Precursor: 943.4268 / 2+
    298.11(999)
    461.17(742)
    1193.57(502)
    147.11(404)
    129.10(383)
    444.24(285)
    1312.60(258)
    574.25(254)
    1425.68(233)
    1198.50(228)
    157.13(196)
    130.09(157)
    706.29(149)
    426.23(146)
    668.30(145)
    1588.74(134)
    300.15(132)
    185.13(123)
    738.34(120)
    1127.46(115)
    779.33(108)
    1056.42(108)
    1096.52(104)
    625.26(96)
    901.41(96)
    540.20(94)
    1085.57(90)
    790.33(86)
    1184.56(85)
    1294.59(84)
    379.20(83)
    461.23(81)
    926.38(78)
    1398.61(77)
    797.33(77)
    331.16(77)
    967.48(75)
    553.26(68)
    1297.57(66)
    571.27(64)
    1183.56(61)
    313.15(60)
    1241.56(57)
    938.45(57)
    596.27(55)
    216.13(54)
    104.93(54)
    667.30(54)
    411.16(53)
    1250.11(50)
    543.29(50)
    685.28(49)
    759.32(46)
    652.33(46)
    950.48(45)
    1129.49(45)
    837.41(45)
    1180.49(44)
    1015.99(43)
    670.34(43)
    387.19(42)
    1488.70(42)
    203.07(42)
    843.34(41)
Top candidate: ALDSTTVAAHESEIYC[+47.9847]K (0.90)
Modified residues: trioxidation on C16; Mass error: -1.1 ppm; Protein's organism: Homo sapiens; Precursor neutral mass: 1884.839 Da; Order not shown by the fragments: A1-L2
Matched peaks:
    298.11(999) (y2)
    461.17(742) (y3)
    1193.57(502) (?)
    147.11(404) (y1)
    129.10(383) (y1-H2O)
    444.24(285) (?)
    1312.60(258) (b13)
    574.25(254) (y4)
    1425.68(233) (b14)
    1198.50(228) (y10)
    157.13(196) (a2)
    130.09(157) (y1-NH3)
    706.29(149) (?)
    426.23(146) (?)
    668.30(145) (?)
    1588.74(134) (b15)
    300.15(132) (b3)
    185.13(123) (b2)
    738.34(120) (?)
    1127.46(115) (y9)
    779.33(108) (?)
    1056.42(108) (y8)
    1096.52(104) (b11)
    625.26(96) (?)
    901.41(96) (?)
    540.20(94) (?)
    1085.57(90) (?)
    790.33(86) (y6)
    1184.56(85) (b12 13C)
    1294.59(84) (b13-H2O)
    379.20(83) (?)
    461.23(81) (?)
    926.38(78) (?)
    1398.61(77) (y12)
    797.33(77) (?)
    331.16(77) (?)
    967.48(75) (b10)
    553.26(68) (?)
    1297.57(66) (y11)
    571.27(64) (b6-H2O)
    1183.56(61) (b12)
    313.15(60) (?)
    1241.56(57) (?)
    938.45(57) (?)
    596.27(55) (?)
    216.13(54) (?)
    104.93(54) (?)
    667.30(54) (?)
    411.16(53) (?)
    1250.11(50) (?)
    543.29(50) (?)
    685.28(49) (y5-H2O)
    759.32(46) (?)
    652.33(46) (?)
    950.48(45) (?)
    1129.49(45) (?)
    837.41(45) (?)
    1180.49(44) (y10-H2O)
    1015.99(43) (?)
    670.34(43) (b7-H2O)
    387.19(42) (b4)
    1488.70(42) (?)
    203.07(42) (int DS)
    843.34(41) (?)

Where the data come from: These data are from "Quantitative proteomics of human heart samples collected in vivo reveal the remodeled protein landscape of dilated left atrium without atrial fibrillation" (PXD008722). This sample is of Homo sapiens origin. Conditions of this sample: material: right atrium biopsy; clinical group: mitral valve regurgitation; fraction: 3. Protease for the digest: trypsin. Fragmentation: HCD; instrument: Q Exactive.